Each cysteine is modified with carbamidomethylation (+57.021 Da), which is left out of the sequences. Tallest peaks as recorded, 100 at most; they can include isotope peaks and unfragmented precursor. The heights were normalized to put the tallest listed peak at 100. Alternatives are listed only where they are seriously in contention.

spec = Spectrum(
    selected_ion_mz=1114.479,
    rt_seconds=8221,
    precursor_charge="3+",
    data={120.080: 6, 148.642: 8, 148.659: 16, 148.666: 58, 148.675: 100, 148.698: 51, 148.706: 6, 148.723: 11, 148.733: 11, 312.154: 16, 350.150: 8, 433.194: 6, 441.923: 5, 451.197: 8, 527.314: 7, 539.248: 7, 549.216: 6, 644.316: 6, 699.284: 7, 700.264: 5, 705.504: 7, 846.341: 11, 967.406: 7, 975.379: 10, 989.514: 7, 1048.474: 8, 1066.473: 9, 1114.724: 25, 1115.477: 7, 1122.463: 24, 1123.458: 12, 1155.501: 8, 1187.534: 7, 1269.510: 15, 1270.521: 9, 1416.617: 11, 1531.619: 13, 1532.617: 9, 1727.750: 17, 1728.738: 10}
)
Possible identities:
1. YWTVGSDSAVTSSGDTPVDFFFEFCDYNK | 0.90
Monoisotopic mass: 3340.4183 Da | Intensity explained: 37% | Cleavages seen: 13 of 28 | Protein: Fascin (FSCN1, Q16658) | Location: 432-460 | Organism: Homo sapiens | Order taken from the database: Y1-W2, V4-A9, T11-T16, P17-V18, D26-K29
Identified fragments:
120.080 immonium F
312.154 int(PVD)
350.150 b2
433.194 b3-H2O
451.197 b3
539.248 y4
699.284 y5
846.341 y6
967.406 b9
975.379 y7
1048.474 b10-H2O
1066.473 b10
1122.463 y8
1123.458 y8 13C
1269.510 y9
1270.521 y9 13C
1416.617 y10
1531.619 y11
1532.617 y11 13C
1727.750 y13

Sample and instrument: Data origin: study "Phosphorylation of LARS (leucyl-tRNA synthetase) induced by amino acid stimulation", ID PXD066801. The sample analysed here came from Homo sapiens. The peptides result from digestion with trypsin. Mass spectrometer: Orbitrap Eclipse.